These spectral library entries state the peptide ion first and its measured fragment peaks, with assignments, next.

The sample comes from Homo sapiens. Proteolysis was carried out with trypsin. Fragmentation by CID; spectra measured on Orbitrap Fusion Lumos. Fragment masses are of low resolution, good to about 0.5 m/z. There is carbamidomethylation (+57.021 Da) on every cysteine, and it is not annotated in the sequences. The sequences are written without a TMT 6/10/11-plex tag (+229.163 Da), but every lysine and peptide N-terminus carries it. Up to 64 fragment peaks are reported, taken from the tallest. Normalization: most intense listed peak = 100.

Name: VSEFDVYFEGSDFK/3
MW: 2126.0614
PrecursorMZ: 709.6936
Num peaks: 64
277.12 6
334.09 6
376.27 67 y1+
377.27 6 y1+ M+1
389.15 5
440.29 8
456.30 7 y6++
490.21 7
500.65 7
518.25 6
520.84 13 y7-H2O++
523.39 100 y2+
524.39 9 y2+ M+1
529.79 10 y7++
535.35 37 b7++
536.17 27
545.32 7 b3+
581.36 5
592.96 6
602.17 10
608.80 63 b8++
609.92 7
611.26 6 y8++
638.37 39 y3+
664.42 6
666.52 15
673.27 70 b9++
673.96 11
681.39 10
688.35 7
691.57 12
697.74 34
698.40 5
699.22 14
700.82 6
701.70 13 b10++
725.38 26 y4+
726.27 7 y4+ M+1
731.47 12
736.45 6 b11-H2O++
745.38 45 b11++
764.39 20 y5-H2O+
782.44 56 y5+
783.44 8 y5+ M+1
793.98 19 b12-H2O++
796.40 7
802.85 39 b12++
803.61 6
807.51 8 b5+
867.41 11 b13-H2O++
875.67 10
876.50 87 b13++
893.51 10 y6-H2O+
906.56 78 b6+
907.50 11 b6+ M+1
911.45 15 y6+
943.34 7
1058.54 5 y7+
1069.53 87 b7+
1070.51 14 b7+ M+1
1071.37 6
1216.60 23 b8+
1217.56 6 b8+ M+1
1345.67 9 b9+
Probability correct: 0.99